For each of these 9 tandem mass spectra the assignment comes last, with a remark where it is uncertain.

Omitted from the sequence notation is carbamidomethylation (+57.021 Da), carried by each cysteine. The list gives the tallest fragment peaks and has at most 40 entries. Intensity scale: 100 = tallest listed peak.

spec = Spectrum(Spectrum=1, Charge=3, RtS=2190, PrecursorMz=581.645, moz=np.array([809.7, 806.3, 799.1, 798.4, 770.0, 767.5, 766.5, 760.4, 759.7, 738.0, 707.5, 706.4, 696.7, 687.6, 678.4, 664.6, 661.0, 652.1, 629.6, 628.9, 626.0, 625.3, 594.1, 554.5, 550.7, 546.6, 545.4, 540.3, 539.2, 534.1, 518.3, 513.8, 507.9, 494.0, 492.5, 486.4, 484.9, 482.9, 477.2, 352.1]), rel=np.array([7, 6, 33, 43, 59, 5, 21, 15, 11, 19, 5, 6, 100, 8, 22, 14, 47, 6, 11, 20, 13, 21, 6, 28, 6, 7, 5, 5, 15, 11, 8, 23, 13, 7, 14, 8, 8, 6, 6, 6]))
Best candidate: FGM[Oxidation]AATLAGTM[Oxidation]KSLIAK [99%]
Matched intensity: 52%; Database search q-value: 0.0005; Protein's organism: Mus musculus; Residues whose order the peaks leave open: T6-L7, G9-A16
Assignments: {"b3": 352.1, "y9²⁺": 482.9, "b5": 494.0, "y15³⁺": 513.8, "y10²⁺": 518.3, "y12²⁺": 625.3, "y13²⁺": 661.0, "y14²⁺": 696.7, "y15²⁺": 770.0, "y16²⁺": 798.4, "b16²⁺": 799.1}

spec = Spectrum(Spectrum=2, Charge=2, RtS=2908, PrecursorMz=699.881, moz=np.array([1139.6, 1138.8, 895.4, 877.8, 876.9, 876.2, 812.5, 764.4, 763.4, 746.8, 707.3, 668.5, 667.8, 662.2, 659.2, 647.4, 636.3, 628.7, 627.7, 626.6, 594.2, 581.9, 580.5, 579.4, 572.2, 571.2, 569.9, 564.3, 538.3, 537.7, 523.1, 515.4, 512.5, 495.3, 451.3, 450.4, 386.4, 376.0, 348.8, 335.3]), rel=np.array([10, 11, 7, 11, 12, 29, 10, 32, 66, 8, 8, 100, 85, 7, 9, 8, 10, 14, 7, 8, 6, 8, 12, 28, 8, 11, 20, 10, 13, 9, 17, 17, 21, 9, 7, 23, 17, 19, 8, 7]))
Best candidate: FIDFLAIEM[Oxidation]RK [99%]
Matched intensity: 42%; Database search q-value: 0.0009; Protein's organism: Mus musculus; Residues whose order the peaks leave open: M9-K11
Assignments: {"b3": 376.0, "y3": 450.4, "y3 iso1": 451.3, "a4": 495.3, "y8²⁺": 512.5, "b4": 523.1, "y9²⁺": 569.9, "y4": 579.4, "y4 iso1": 580.5, "y10²⁺": 626.6, "b5": 636.3, "b6": 707.3, "y6": 763.4, "y6 iso1": 764.4, "y9": 1138.8, "y9 iso1": 1139.6}

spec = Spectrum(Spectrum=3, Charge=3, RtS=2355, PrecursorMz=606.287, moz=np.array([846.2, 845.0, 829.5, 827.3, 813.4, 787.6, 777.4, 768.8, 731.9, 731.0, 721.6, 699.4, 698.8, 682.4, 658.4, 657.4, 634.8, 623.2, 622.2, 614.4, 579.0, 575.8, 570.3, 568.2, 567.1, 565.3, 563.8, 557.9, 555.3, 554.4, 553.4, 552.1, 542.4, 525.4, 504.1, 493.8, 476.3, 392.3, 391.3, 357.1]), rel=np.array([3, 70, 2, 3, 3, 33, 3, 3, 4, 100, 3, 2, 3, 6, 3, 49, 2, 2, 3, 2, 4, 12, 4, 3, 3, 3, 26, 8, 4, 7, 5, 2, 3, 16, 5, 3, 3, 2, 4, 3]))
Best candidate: unknown

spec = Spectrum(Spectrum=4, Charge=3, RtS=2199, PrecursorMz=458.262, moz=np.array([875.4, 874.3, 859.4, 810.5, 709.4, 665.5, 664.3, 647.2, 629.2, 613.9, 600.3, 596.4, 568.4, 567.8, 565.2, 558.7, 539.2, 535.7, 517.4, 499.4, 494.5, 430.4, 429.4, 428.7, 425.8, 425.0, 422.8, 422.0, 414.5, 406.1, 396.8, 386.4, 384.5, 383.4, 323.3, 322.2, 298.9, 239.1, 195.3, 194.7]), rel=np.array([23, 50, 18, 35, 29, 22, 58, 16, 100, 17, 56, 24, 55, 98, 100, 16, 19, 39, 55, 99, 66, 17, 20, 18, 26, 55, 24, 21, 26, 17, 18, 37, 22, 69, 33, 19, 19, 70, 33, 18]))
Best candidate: THFLPLM[Oxidation]EKLK [99%]
Matched intensity: 49%; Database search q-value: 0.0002; Protein's organism: Mus musculus; Residues whose order the peaks leave open: K9-L10
Assignments: {"y3²⁺": 194.7, "b2": 239.1, "b5²⁺": 298.9, "b3": 386.4, "y10³⁺": 425.0, "b7²⁺": 428.7, "y8²⁺": 494.5, "b4": 499.4, "y4": 517.4, "y9²⁺": 567.8, "b5": 596.4, "b10²⁺": 613.9, "y5": 664.3, "y5 iso1": 665.5, "b6": 709.4, "y7": 874.3, "y7 iso1": 875.4}

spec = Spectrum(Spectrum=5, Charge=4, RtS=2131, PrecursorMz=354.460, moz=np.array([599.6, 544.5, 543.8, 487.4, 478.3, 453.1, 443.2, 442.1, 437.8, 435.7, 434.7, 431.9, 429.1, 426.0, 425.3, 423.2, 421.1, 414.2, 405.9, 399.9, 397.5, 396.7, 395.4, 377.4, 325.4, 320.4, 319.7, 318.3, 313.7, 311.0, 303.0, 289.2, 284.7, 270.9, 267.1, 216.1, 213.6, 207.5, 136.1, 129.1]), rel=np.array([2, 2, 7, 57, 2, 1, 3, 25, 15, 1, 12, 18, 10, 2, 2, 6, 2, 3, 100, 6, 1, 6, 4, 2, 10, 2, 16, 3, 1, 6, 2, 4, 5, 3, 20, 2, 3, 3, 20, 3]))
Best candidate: ISQLYGDLKHLK [99%]
Matched intensity: 60%; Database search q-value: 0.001; Protein's organism: Mus musculus; Residues whose order the peaks leave open: S2-Q3, G6-K12
Assignments: {"y1-H2O": 129.1, "Imm-Y": 136.1, "y8³⁺": 325.4, "y7²⁺": 405.9, "y11³⁺": 434.7, "b4": 442.1, "b4 iso1": 443.2, "y8²⁺": 487.4, "y9²⁺": 543.8}

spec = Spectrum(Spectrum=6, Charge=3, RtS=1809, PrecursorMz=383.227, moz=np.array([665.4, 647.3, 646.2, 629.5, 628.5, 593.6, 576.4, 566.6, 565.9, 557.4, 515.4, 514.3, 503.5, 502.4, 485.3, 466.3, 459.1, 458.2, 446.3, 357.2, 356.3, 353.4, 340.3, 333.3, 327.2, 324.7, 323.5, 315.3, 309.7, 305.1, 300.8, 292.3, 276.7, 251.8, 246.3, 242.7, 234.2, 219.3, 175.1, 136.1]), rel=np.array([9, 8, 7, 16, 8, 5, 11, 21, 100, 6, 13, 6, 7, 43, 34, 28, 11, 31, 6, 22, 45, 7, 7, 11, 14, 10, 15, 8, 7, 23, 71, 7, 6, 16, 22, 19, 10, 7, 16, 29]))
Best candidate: QKLLYQQAR [99%]
Matched intensity: 30%; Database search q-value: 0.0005; Protein's organism: Mus musculus; Residues whose order the peaks leave open: Q1-K2
Assignments: {"Imm-Y": 136.1, "y1": 175.1, "y2": 246.3, "y4²⁺": 251.8, "y5²⁺": 333.3, "b3-NH3": 353.4, "y3-H2O": 356.3, "y7²⁺": 446.3, "y4": 502.4, "y4 iso1": 503.5, "b5-H2O": 628.5, "y5": 665.4}

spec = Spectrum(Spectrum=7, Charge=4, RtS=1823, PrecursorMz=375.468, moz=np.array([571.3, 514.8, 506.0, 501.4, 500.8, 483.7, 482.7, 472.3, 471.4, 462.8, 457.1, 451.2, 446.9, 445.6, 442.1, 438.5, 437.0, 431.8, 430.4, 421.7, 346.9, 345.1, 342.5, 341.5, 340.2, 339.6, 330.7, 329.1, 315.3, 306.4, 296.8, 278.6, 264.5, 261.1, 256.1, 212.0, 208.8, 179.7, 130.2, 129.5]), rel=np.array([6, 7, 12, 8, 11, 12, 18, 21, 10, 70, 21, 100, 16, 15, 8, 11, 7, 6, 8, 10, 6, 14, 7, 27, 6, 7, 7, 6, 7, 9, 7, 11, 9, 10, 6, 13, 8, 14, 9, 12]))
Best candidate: LKQWTDKQLPNK [99%]
Matched intensity: 50%; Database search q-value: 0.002; Residues whose order the peaks leave open: K2-W4, D6-K7, N11-K12
Assignments: {"y1-NH3": 130.2, "y3²⁺": 179.7, "y2": 261.1, "b4²⁺": 278.6, "y3-H2O": 340.2, "y7²⁺": 421.7, "b7²⁺": 451.2, "y11³⁺": 462.8, "y4": 471.4, "y8²⁺": 472.3, "b8-H2O²⁺": 506.0, "b8²⁺": 514.8, "b9²⁺": 571.3}

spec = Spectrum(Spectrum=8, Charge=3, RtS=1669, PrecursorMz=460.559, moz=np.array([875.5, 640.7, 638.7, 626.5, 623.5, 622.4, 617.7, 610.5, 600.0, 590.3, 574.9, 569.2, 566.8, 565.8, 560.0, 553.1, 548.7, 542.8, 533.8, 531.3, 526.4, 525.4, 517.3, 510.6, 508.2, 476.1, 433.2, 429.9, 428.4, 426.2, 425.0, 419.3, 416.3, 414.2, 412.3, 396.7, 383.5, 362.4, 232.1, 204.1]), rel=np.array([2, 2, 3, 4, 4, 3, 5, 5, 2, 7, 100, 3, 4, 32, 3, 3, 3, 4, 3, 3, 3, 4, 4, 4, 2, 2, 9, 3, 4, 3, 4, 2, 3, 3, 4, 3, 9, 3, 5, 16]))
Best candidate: CAPEM[Oxidation]HLIHAGK [99%]
Matched intensity: 63%; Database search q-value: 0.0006; Protein's organism: Mus musculus; Residues whose order the peaks leave open: P3-L7, H9-A10, G11-K12
Assignments: {"y2": 204.1, "b2": 232.1, "y10³⁺": 383.5, "y4": 412.3, "b7²⁺": 428.4, "y5": 525.4, "y10-H2O²⁺": 565.8, "y10²⁺": 574.9, "y11²⁺": 610.5}

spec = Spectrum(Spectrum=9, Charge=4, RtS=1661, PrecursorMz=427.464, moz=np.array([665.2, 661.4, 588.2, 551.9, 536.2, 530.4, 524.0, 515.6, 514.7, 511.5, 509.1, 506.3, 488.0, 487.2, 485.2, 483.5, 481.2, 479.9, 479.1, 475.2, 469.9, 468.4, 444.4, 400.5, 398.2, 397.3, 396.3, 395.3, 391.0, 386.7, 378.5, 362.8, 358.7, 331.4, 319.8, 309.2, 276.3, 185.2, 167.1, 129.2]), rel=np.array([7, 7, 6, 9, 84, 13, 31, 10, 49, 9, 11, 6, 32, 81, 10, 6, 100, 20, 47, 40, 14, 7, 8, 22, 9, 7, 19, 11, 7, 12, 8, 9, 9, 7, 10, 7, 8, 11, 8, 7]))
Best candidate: TM[Oxidation]ENLKQGQFTHTR [99%]
Matched intensity: 37%; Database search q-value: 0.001; Protein's organism: Mus musculus; Residues whose order the peaks leave open: N4-L5, K6-Q9, F10-H12, T13-R14
Assignments: {"y2": 276.3, "y5²⁺": 331.4, "y6²⁺ or y3-H2O": 395.3, "b4-NH3": 475.2, "y12³⁺": 487.2, "b9²⁺": 524.0, "y13³⁺": 536.2, "y9²⁺": 551.9, "y5": 661.4, "y11²⁺": 665.2}

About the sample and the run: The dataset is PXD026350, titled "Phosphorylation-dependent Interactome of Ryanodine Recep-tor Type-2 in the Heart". The sample comes from Mus musculus. Digest: trypsin. Recorded with CID fragmentation (instrument: LTQ Orbitrap Discovery). Low-resolution MS/MS; allow 0.5 m/z on fragment masses.